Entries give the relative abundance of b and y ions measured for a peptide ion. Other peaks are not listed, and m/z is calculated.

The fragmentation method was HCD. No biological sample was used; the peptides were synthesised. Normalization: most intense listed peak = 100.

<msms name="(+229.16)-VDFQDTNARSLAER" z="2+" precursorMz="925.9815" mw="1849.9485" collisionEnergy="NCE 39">
<peaks>
<peak mz="175.119" intensity="73" assignment="y(1)"/>
<peak mz="304.162" intensity="6" assignment="y(2)"/>
<peak mz="329.239" intensity="33" assignment="b(1)"/>
<peak mz="375.199" intensity="8" assignment="y(3)"/>
<peak mz="444.266" intensity="100" assignment="b(2)"/>
<peak mz="488.283" intensity="8" assignment="y(4)"/>
<peak mz="509.275" intensity="33" assignment="y(9)²⁺"/>
<peak mz="566.789" intensity="3" assignment="y(10)²⁺"/>
<peak mz="575.315" intensity="24" assignment="y(5)"/>
<peak mz="591.334" intensity="17" assignment="b(3)"/>
<peak mz="638.828" intensity="8" assignment="b(9)²⁺"/>
<peak mz="682.344" intensity="6" assignment="b(10)²⁺"/>
<peak mz="704.352" intensity="70" assignment="y(12)²⁺"/>
<peak mz="719.393" intensity="18" assignment="b(4)"/>
<peak mz="761.866" intensity="4" assignment="y(13)²⁺"/>
<peak mz="774.404" intensity="6" assignment="b(12)²⁺"/>
<peak mz="802.453" intensity="2" assignment="y(7)"/>
<peak mz="834.419" intensity="65" assignment="b(5)"/>
<peak mz="838.926" intensity="18" assignment="b(13)²⁺"/>
<peak mz="916.496" intensity="2" assignment="y(8)"/>
<peak mz="935.467" intensity="7" assignment="b(6)"/>
<peak mz="1017.544" intensity="13" assignment="y(9)"/>
<peak mz="1049.510" intensity="8" assignment="b(7)"/>
<peak mz="1120.547" intensity="4" assignment="b(8)"/>
<peak mz="1276.648" intensity="2" assignment="b(9)"/>
<peak mz="1407.698" intensity="4" assignment="y(12)"/>
<peak mz="1676.844" intensity="4" assignment="b(13)"/>
</peaks>
</msms>

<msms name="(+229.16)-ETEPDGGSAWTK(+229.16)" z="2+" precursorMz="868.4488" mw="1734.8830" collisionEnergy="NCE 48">
<peaks>
<peak mz="359.213" intensity="100" assignment="b(1)"/>
<peak mz="376.276" intensity="40" assignment="y(1)"/>
<peak mz="460.260" intensity="41" assignment="b(2)"/>
<peak mz="477.323" intensity="28" assignment="y(2)"/>
<peak mz="589.303" intensity="39" assignment="b(3)"/>
<peak mz="663.403" intensity="9" assignment="y(3)"/>
<peak mz="686.356" intensity="2" assignment="b(4)"/>
<peak mz="734.440" intensity="3" assignment="y(4)"/>
<peak mz="801.383" intensity="15" assignment="b(5)"/>
<peak mz="858.404" intensity="3" assignment="b(6)"/>
<peak mz="915.426" intensity="5" assignment="b(7)"/>
<peak mz="935.515" intensity="4" assignment="y(7)"/>
<peak mz="1002.458" intensity="5" assignment="b(8)"/>
<peak mz="1073.495" intensity="2" assignment="b(9)"/>
</peaks>
</msms>

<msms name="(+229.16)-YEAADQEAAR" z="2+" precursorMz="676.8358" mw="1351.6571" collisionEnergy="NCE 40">
<peaks>
<peak mz="175.119" intensity="74" assignment="y(1)"/>
<peak mz="246.156" intensity="8" assignment="y(2)"/>
<peak mz="317.193" intensity="45" assignment="y(3)"/>
<peak mz="393.234" intensity="30" assignment="b(1)"/>
<peak mz="446.236" intensity="6" assignment="y(4)"/>
<peak mz="522.276" intensity="42" assignment="b(2)"/>
<peak mz="574.294" intensity="100" assignment="y(5)"/>
<peak mz="593.313" intensity="36" assignment="b(3)"/>
<peak mz="664.350" intensity="37" assignment="b(4)"/>
<peak mz="689.321" intensity="8" assignment="y(6)"/>
<peak mz="760.358" intensity="9" assignment="y(7)"/>
<peak mz="779.377" intensity="62" assignment="b(5)"/>
<peak mz="831.396" intensity="23" assignment="y(8)"/>
<peak mz="907.436" intensity="18" assignment="b(6)"/>
<peak mz="960.438" intensity="13" assignment="y(9)"/>
<peak mz="1036.479" intensity="15" assignment="b(7)"/>
<peak mz="1107.516" intensity="7" assignment="b(8)"/>
</peaks>
</msms>

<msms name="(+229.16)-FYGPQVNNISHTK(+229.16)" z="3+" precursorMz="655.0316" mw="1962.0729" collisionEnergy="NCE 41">
<peaks>
<peak mz="307.695" intensity="6" assignment="y(3)²⁺"/>
<peak mz="351.211" intensity="3" assignment="y(4)²⁺"/>
<peak mz="376.276" intensity="36" assignment="y(1)"/>
<peak mz="377.239" intensity="23" assignment="b(1)"/>
<peak mz="477.323" intensity="63" assignment="y(2)"/>
<peak mz="540.302" intensity="28" assignment="b(2)"/>
<peak mz="597.323" intensity="100" assignment="b(3)"/>
<peak mz="614.382" intensity="20" assignment="y(3)"/>
<peak mz="694.376" intensity="3" assignment="b(4)"/>
<peak mz="701.414" intensity="36" assignment="y(4)"/>
<peak mz="712.396" intensity="4" assignment="y(11)²⁺"/>
<peak mz="814.498" intensity="5" assignment="y(5)"/>
<peak mz="822.435" intensity="62" assignment="b(5)"/>
<peak mz="921.503" intensity="12" assignment="b(6)"/>
<peak mz="928.541" intensity="4" assignment="y(6)"/>
<peak mz="1035.546" intensity="8" assignment="b(7)"/>
<peak mz="1042.584" intensity="4" assignment="y(7)"/>
<peak mz="1149.589" intensity="10" assignment="b(8)"/>
<peak mz="1262.673" intensity="1" assignment="b(9)"/>
</peaks>
</msms>

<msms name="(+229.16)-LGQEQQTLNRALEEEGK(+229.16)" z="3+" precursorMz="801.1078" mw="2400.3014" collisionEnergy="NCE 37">
<peaks>
<peak mz="343.254" intensity="91" assignment="b(1)"/>
<peak mz="376.276" intensity="49" assignment="y(1)"/>
<peak mz="400.276" intensity="28" assignment="b(2)"/>
<peak mz="433.297" intensity="100" assignment="y(2)"/>
<peak mz="528.334" intensity="39" assignment="b(3)"/>
<peak mz="562.340" intensity="54" assignment="y(3)"/>
<peak mz="580.827" intensity="12" assignment="y(8)²⁺"/>
<peak mz="637.849" intensity="9" assignment="y(9)²⁺"/>
<peak mz="657.377" intensity="61" assignment="b(4)"/>
<peak mz="691.382" intensity="63" assignment="y(4)"/>
<peak mz="694.391" intensity="11" assignment="y(10)²⁺"/>
<peak mz="699.389" intensity="40" assignment="b(10)²⁺"/>
<peak mz="734.907" intensity="14" assignment="b(11)²⁺"/>
<peak mz="785.435" intensity="39" assignment="b(5)"/>
<peak mz="791.449" intensity="19" assignment="b(12)²⁺"/>
<peak mz="820.425" intensity="56" assignment="y(5)"/>
<peak mz="855.970" intensity="42" assignment="b(13)²⁺"/>
<peak mz="872.973" intensity="51" assignment="y(13)²⁺"/>
<peak mz="913.494" intensity="28" assignment="b(6)"/>
<peak mz="920.492" intensity="25" assignment="b(14)²⁺"/>
<peak mz="933.509" intensity="33" assignment="y(6)"/>
<peak mz="937.495" intensity="18" assignment="y(14)²⁺"/>
<peak mz="985.013" intensity="25" assignment="b(15)²⁺"/>
<peak mz="1004.546" intensity="40" assignment="y(7)"/>
<peak mz="1013.524" intensity="16" assignment="b(16)²⁺"/>
<peak mz="1014.542" intensity="33" assignment="b(7)"/>
<peak mz="1030.035" intensity="79" assignment="y(16)²⁺"/>
<peak mz="1127.626" intensity="16" assignment="b(8)"/>
</peaks>
</msms>

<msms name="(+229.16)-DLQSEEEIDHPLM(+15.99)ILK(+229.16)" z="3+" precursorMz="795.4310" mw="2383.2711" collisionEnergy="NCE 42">
<peaks>
<peak mz="345.197" intensity="69" assignment="b(1)"/>
<peak mz="376.276" intensity="100" assignment="y(1)"/>
<peak mz="458.281" intensity="40" assignment="b(2)"/>
<peak mz="480.312" intensity="2" assignment="y(6)²⁺"/>
<peak mz="489.360" intensity="91" assignment="y(2)"/>
<peak mz="586.340" intensity="65" assignment="b(3)"/>
<peak mz="602.444" intensity="46" assignment="y(3)"/>
<peak mz="673.372" intensity="29" assignment="b(4)"/>
<peak mz="713.338" intensity="13" assignment="b(10)²⁺"/>
<peak mz="749.479" intensity="7" assignment="y(4)"/>
<peak mz="761.865" intensity="3" assignment="b(11)²⁺"/>
<peak mz="802.414" intensity="43" assignment="b(5)"/>
<peak mz="818.407" intensity="3" assignment="b(12)²⁺"/>
<peak mz="862.563" intensity="2" assignment="y(5)"/>
<peak mz="931.457" intensity="42" assignment="b(6)"/>
<peak mz="959.616" intensity="4" assignment="y(6)"/>
<peak mz="1060.500" intensity="49" assignment="b(7)"/>
<peak mz="1173.584" intensity="11" assignment="b(8)"/>
<peak mz="1288.611" intensity="48" assignment="b(9)"/>
<peak mz="1425.670" intensity="2" assignment="b(10)"/>
</peaks>
</msms>

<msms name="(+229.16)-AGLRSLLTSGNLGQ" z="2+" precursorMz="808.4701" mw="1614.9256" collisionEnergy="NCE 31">
<peaks>
<peak mz="147.076" intensity="23" assignment="y(1)"/>
<peak mz="204.098" intensity="20" assignment="y(2)"/>
<peak mz="301.207" intensity="12" assignment="b(1)"/>
<peak mz="317.182" intensity="10" assignment="y(3)"/>
<peak mz="358.229" intensity="3" assignment="b(2)"/>
<peak mz="431.225" intensity="2" assignment="y(4)"/>
<peak mz="470.811" intensity="3" assignment="b(7)²⁺"/>
<peak mz="471.313" intensity="4" assignment="b(3)"/>
<peak mz="488.246" intensity="4" assignment="y(5)"/>
<peak mz="521.335" intensity="5" assignment="b(8)²⁺"/>
<peak mz="564.851" intensity="11" assignment="b(9)²⁺"/>
<peak mz="575.278" intensity="4" assignment="y(6)"/>
<peak mz="593.361" intensity="7" assignment="b(10)²⁺"/>
<peak mz="627.414" intensity="5" assignment="b(4)"/>
<peak mz="650.383" intensity="100" assignment="b(11)²⁺"/>
<peak mz="676.326" intensity="5" assignment="y(7)"/>
<peak mz="706.925" intensity="79" assignment="b(12)²⁺"/>
<peak mz="714.446" intensity="3" assignment="b(5)"/>
<peak mz="735.435" intensity="89" assignment="b(13)²⁺"/>
<peak mz="789.410" intensity="6" assignment="y(8)"/>
<peak mz="827.530" intensity="8" assignment="b(6)"/>
<peak mz="940.614" intensity="10" assignment="b(7)"/>
<peak mz="1041.662" intensity="4" assignment="b(8)"/>
<peak mz="1128.694" intensity="7" assignment="b(9)"/>
<peak mz="1185.715" intensity="4" assignment="b(10)"/>
<peak mz="1299.758" intensity="12" assignment="b(11)"/>
<peak mz="1315.733" intensity="9" assignment="y(13)"/>
<peak mz="1412.842" intensity="5" assignment="b(12)"/>
<peak mz="1469.864" intensity="8" assignment="b(13)"/>
</peaks>
</msms>

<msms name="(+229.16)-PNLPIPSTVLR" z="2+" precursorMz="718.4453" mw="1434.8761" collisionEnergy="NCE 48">
<peaks>
<peak mz="175.119" intensity="100" assignment="y(1)"/>
<peak mz="288.203" intensity="11" assignment="y(2)"/>
<peak mz="327.223" intensity="3" assignment="b(1)"/>
<peak mz="387.271" intensity="9" assignment="y(3)"/>
<peak mz="441.266" intensity="92" assignment="b(2)"/>
<peak mz="488.319" intensity="7" assignment="y(4)"/>
<peak mz="554.350" intensity="79" assignment="b(3)"/>
<peak mz="575.351" intensity="2" assignment="y(5)"/>
<peak mz="651.403" intensity="15" assignment="b(4)"/>
<peak mz="672.404" intensity="19" assignment="y(6)"/>
<peak mz="764.487" intensity="30" assignment="b(5)"/>
<peak mz="785.488" intensity="3" assignment="y(7)"/>
<peak mz="882.541" intensity="20" assignment="y(8)"/>
<peak mz="948.572" intensity="2" assignment="b(7)"/>
<peak mz="995.625" intensity="3" assignment="y(9)"/>
<peak mz="1049.619" intensity="2" assignment="b(8)"/>
<peak mz="1109.668" intensity="2" assignment="y(10)"/>
</peaks>
</msms>

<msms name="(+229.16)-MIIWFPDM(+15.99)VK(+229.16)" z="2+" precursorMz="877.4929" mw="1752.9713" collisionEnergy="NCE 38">
<peaks>
<peak mz="361.211" intensity="69" assignment="b(1)"/>
<peak mz="376.276" intensity="98" assignment="y(1)"/>
<peak mz="474.295" intensity="100" assignment="b(2)"/>
<peak mz="475.344" intensity="24" assignment="y(2)"/>
<peak mz="587.379" intensity="88" assignment="b(3)"/>
<peak mz="622.380" intensity="12" assignment="y(3)"/>
<peak mz="773.458" intensity="55" assignment="b(4)"/>
<peak mz="834.459" intensity="28" assignment="y(5)"/>
<peak mz="920.527" intensity="33" assignment="b(5)"/>
<peak mz="981.528" intensity="7" assignment="y(6)"/>
<peak mz="1132.606" intensity="10" assignment="b(7)"/>
<peak mz="1167.607" intensity="9" assignment="y(7)"/>
<peak mz="1280.691" intensity="5" assignment="y(8)"/>
</peaks>
</msms>

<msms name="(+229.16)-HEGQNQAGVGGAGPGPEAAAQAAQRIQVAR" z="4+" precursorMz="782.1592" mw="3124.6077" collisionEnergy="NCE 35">
<peaks>
<peak mz="175.119" intensity="8" assignment="y(1)"/>
<peak mz="246.156" intensity="2" assignment="y(2)"/>
<peak mz="277.150" intensity="1" assignment="b(3)²⁺"/>
<peak mz="341.180" intensity="8" assignment="b(4)²⁺"/>
<peak mz="367.229" intensity="8" assignment="b(1)"/>
<peak mz="398.201" intensity="30" assignment="b(5)²⁺"/>
<peak mz="462.230" intensity="64" assignment="b(6)²⁺"/>
<peak mz="473.283" intensity="2" assignment="y(4)"/>
<peak mz="496.272" intensity="8" assignment="b(2)"/>
<peak mz="497.749" intensity="36" assignment="b(7)²⁺"/>
<peak mz="506.804" intensity="1" assignment="y(9)²⁺"/>
<peak mz="526.260" intensity="53" assignment="b(8)²⁺"/>
<peak mz="527.294" intensity="7" assignment="y(15)³⁺"/>
<peak mz="553.293" intensity="8" assignment="b(3)"/>
<peak mz="570.833" intensity="1" assignment="y(10)²⁺"/>
<peak mz="575.794" intensity="6" assignment="b(9)²⁺"/>
<peak mz="578.652" intensity="11" assignment="y(17)³⁺"/>
<peak mz="586.367" intensity="2" assignment="y(5)"/>
<peak mz="597.659" intensity="4" assignment="y(18)³⁺"/>
<peak mz="604.305" intensity="6" assignment="b(10)²⁺"/>
<peak mz="606.352" intensity="4" assignment="y(11)²⁺"/>
<peak mz="632.815" intensity="6" assignment="b(11)²⁺"/>
<peak mz="641.871" intensity="9" assignment="y(12)²⁺"/>
<peak mz="668.334" intensity="2" assignment="b(12)²⁺"/>
<peak mz="677.389" intensity="18" assignment="y(13)²⁺"/>
<peak mz="681.352" intensity="13" assignment="b(4)"/>
<peak mz="696.845" intensity="1" assignment="b(13)²⁺"/>
<peak mz="741.910" intensity="5" assignment="y(14)²⁺"/>
<peak mz="790.437" intensity="20" assignment="y(15)²⁺"/>
<peak mz="795.395" intensity="15" assignment="b(5)"/>
<peak mz="818.948" intensity="20" assignment="y(16)²⁺"/>
<peak mz="867.474" intensity="43" assignment="y(17)²⁺"/>
<peak mz="895.985" intensity="44" assignment="y(18)²⁺"/>
<peak mz="923.453" intensity="8" assignment="b(6)"/>
<peak mz="931.503" intensity="14" assignment="y(19)²⁺"/>
<peak mz="960.014" intensity="26" assignment="y(20)²⁺"/>
<peak mz="988.525" intensity="100" assignment="y(21)²⁺"/>
<peak mz="994.490" intensity="7" assignment="b(7)"/>
<peak mz="1038.059" intensity="11" assignment="y(22)²⁺"/>
<peak mz="1051.512" intensity="10" assignment="b(8)"/>
<peak mz="1066.570" intensity="40" assignment="y(23)²⁺"/>
<peak mz="1102.088" intensity="16" assignment="y(24)²⁺"/>
<peak mz="1150.580" intensity="4" assignment="b(9)"/>
<peak mz="1207.602" intensity="2" assignment="b(10)"/>
<peak mz="1264.623" intensity="2" assignment="b(11)"/>
<peak mz="1335.660" intensity="2" assignment="b(12)"/>
<peak mz="1392.682" intensity="2" assignment="b(13)"/>
</peaks>
</msms>

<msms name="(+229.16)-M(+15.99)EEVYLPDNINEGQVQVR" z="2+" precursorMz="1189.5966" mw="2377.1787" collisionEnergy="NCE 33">
<peaks>
<peak mz="175.119" intensity="37" assignment="y(1)"/>
<peak mz="274.187" intensity="5" assignment="y(2)"/>
<peak mz="377.206" intensity="16" assignment="b(1)"/>
<peak mz="402.246" intensity="11" assignment="y(3)"/>
<peak mz="501.314" intensity="11" assignment="y(4)"/>
<peak mz="506.248" intensity="16" assignment="b(2)"/>
<peak mz="635.291" intensity="37" assignment="b(3)"/>
<peak mz="686.394" intensity="47" assignment="y(6)"/>
<peak mz="734.359" intensity="37" assignment="b(4)"/>
<peak mz="815.437" intensity="11" assignment="y(7)"/>
<peak mz="897.423" intensity="47" assignment="b(5)"/>
<peak mz="929.480" intensity="21" assignment="y(8)"/>
<peak mz="1010.507" intensity="47" assignment="b(6)"/>
<peak mz="1042.564" intensity="5" assignment="y(9)"/>
<peak mz="1156.607" intensity="74" assignment="y(10)"/>
<peak mz="1222.586" intensity="11" assignment="b(8)"/>
<peak mz="1368.687" intensity="100" assignment="y(12)"/>
<peak mz="1481.771" intensity="16" assignment="y(13)"/>
<peak mz="1644.834" intensity="16" assignment="y(14)"/>
</peaks>
</msms>

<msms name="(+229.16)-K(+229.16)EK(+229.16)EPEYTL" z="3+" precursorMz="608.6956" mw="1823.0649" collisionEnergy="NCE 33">
<peaks>
<peak mz="132.102" intensity="16" assignment="y(1)"/>
<peak mz="233.150" intensity="53" assignment="y(2)"/>
<peak mz="294.218" intensity="11" assignment="b(1)²⁺"/>
<peak mz="358.739" intensity="21" assignment="b(2)²⁺"/>
<peak mz="396.213" intensity="5" assignment="y(3)"/>
<peak mz="537.368" intensity="16" assignment="b(3)²⁺"/>
<peak mz="601.889" intensity="100" assignment="b(4)²⁺"/>
<peak mz="622.308" intensity="18" assignment="y(5)"/>
<peak mz="650.416" intensity="3" assignment="b(5)²⁺"/>
<peak mz="714.937" intensity="74" assignment="b(6)²⁺"/>
<peak mz="796.469" intensity="63" assignment="b(7)²⁺"/>
<peak mz="846.992" intensity="18" assignment="b(8)²⁺"/>
<peak mz="1108.609" intensity="5" assignment="y(7)"/>
</peaks>
</msms>

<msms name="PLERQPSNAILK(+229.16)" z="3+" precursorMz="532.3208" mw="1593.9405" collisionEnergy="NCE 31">
<peaks>
<peak mz="211.144" intensity="6" assignment="b(2)"/>
<peak mz="245.184" intensity="4" assignment="y(2)²⁺"/>
<peak mz="312.677" intensity="3" assignment="b(5)²⁺"/>
<peak mz="340.187" intensity="2" assignment="b(3)"/>
<peak mz="361.203" intensity="2" assignment="b(6)²⁺"/>
<peak mz="376.276" intensity="58" assignment="y(1)"/>
<peak mz="404.719" intensity="8" assignment="b(7)²⁺"/>
<peak mz="461.741" intensity="31" assignment="b(8)²⁺"/>
<peak mz="489.360" intensity="100" assignment="y(2)"/>
<peak mz="497.259" intensity="47" assignment="b(9)²⁺"/>
<peak mz="602.444" intensity="22" assignment="y(3)"/>
<peak mz="610.343" intensity="2" assignment="b(11)²⁺"/>
<peak mz="624.346" intensity="9" assignment="b(5)"/>
<peak mz="628.388" intensity="5" assignment="y(9)²⁺"/>
<peak mz="673.481" intensity="8" assignment="y(4)"/>
<peak mz="692.909" intensity="23" assignment="y(10)²⁺"/>
<peak mz="721.399" intensity="4" assignment="b(6)"/>
<peak mz="749.451" intensity="21" assignment="y(11)²⁺"/>
<peak mz="787.524" intensity="6" assignment="y(5)"/>
<peak mz="808.431" intensity="5" assignment="b(7)"/>
<peak mz="922.474" intensity="7" assignment="b(8)"/>
<peak mz="993.511" intensity="26" assignment="b(9)"/>
<peak mz="1106.595" intensity="6" assignment="b(10)"/>
</peaks>
</msms>